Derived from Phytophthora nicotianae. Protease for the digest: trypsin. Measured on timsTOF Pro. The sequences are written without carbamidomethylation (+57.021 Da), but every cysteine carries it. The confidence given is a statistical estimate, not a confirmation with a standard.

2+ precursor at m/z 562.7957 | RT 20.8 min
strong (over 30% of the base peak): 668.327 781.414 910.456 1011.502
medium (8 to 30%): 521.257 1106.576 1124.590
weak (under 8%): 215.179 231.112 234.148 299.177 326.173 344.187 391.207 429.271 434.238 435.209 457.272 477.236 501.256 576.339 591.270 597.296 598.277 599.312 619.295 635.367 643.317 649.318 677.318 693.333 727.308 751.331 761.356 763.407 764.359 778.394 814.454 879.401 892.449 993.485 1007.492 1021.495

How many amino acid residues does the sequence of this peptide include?
It contains 10 residues.

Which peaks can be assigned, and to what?
y8 (910.46); y9 (1011.50); y6 (668.33); y7 (781.41); precursor (1124.59); y5 (521.26); y9-H2O (993.49); y8-H2O (892.45); b3 (344.19); b3-H2O (326.17); b4 (457.27); a4 (429.27); y2 (234.15); y7++ (391.21); y7-H2O (763.41); internal EIFS (477.24)

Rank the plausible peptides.
ITEIFSAESK
Probability: 99%

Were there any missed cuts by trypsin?
Zero missed sites.

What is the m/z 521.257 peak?
m/z 521.257 represents y5, namely the last 5 residues (SAESK), charge 1+.